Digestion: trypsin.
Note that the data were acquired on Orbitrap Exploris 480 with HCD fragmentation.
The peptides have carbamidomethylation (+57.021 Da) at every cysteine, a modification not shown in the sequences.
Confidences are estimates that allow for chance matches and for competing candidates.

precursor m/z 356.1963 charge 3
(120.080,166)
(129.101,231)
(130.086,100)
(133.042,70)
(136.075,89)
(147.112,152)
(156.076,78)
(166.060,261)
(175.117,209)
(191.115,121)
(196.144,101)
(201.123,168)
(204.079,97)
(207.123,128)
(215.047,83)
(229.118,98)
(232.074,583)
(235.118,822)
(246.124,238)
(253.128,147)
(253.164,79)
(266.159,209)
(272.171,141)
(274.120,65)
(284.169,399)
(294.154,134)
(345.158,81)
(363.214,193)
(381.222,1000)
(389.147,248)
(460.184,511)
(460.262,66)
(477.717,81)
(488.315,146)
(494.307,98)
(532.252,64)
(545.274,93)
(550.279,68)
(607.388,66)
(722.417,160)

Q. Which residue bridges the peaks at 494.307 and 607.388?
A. The match is leucine or isoleucine (L/I): gap 113.081, residue mass 113.084.

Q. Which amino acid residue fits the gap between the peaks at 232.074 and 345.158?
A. Here the gap is 113.084, a match for leucine or isoleucine (L/I) with its residue mass of 113.084.

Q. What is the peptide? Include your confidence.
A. ACIDIIPHK
Estimated confidence: 99%

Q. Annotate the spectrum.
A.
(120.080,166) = unassigned
(129.101,231) = y1-H2O
(130.086,100) = y1-NH3
(133.042,70) = immonium C(cam)
(136.075,89) = unassigned
(147.112,152) = y1
(156.076,78) = unassigned
(166.060,261) = unassigned
(175.117,209) = unassigned
(191.115,121) = y3²⁺
(196.144,101) = unassigned
(201.123,168) = int ID-CO
(204.079,97) = a2
(207.123,128) = int PH-CO
(215.047,83) = unassigned
(229.118,98) = int ID
(232.074,583) = b2
(235.118,822) = int PH
(246.124,238) = int CI-CO
(253.128,147) = unassigned
(253.164,79) = unassigned
(266.159,209) = y2-H2O
(272.171,141) = unassigned
(274.120,65) = int CI
(284.169,399) = y2
(294.154,134) = unassigned
(345.158,81) = b3
(363.214,193) = y3-H2O
(381.222,1000) = y3
(389.147,248) = int CID
(460.184,511) = b4
(460.262,66) = unassigned
(477.717,81) = unassigned
(488.315,146) = unassigned
(494.307,98) = y4
(532.252,64) = unassigned
(545.274,93) = unassigned
(550.279,68) = unassigned
(607.388,66) = y5
(722.417,160) = y6